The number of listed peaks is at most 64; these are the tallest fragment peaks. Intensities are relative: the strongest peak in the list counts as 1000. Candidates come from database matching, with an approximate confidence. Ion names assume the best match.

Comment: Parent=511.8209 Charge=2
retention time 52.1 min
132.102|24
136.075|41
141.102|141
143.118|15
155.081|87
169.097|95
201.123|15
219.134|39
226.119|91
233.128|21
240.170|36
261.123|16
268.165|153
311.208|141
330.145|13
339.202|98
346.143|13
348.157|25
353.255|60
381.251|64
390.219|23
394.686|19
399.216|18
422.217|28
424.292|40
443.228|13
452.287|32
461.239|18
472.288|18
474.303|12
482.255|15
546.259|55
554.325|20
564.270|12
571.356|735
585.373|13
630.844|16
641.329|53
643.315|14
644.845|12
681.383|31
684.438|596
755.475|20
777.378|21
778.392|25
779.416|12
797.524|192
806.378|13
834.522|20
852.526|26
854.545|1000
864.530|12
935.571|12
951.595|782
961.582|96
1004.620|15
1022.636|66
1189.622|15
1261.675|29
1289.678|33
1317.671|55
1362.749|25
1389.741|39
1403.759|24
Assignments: 141.10 is a2 | 155.08 is internal PG | 169.10 is b2 | 201.12 is internal IS | 226.12 is b3 | 268.17 is internal PGI | 311.21 is a4 | 339.20 is b4 | 381.25 is internal PGII | 424.29 is a5 | 452.29 is b5 | 474.30 is y4 | 554.33 is y5-NH3 | 571.36 is y5 | 684.44 is y6 | 797.52 is y7 | 854.55 is y8 | 951.60 is y9 | 1022.64 is parent
Call: APGIIPRISV (confidence 99%)
PTMs: none | Chemical formula: C47H83N13O12 | Calculated monoisotopic mass: 1021.6284 Da | Intensity explained: 79% | Cleavages seen: 6 of 9 | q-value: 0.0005 | Protein: ATP synthase F(1) complex subunit alpha, mitochondrial (ATP5F1A, P25705) | Location: 176-185 | Protein's organism: Homo sapiens | Observed mass: 1021.627 Da
Apparently also in the isolation window: YPSLPTM(+15.99)TV, 2+, precursor 512.75. Ions: 219.13 is y2 | 261.12 is b2 | 348.16 is b3 | 461.24 is b4 | 564.27 is y5 | 806.38 is b7

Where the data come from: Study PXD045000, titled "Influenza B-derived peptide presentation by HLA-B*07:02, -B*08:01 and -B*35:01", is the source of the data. The sample originates from Homo sapiens. Conditions of this sample: strain: C1R.B*07:02; material: B-lymphoblastoid cells; genotype: transfected with HLA-B*07:02; treatment: uninfected; extract: HLA class I peptides immunopurified with W6/32 antibody; fraction: pool 3. The peptides were analyzed without enzymatic digestion. MS/MS acquired on Q Exactive.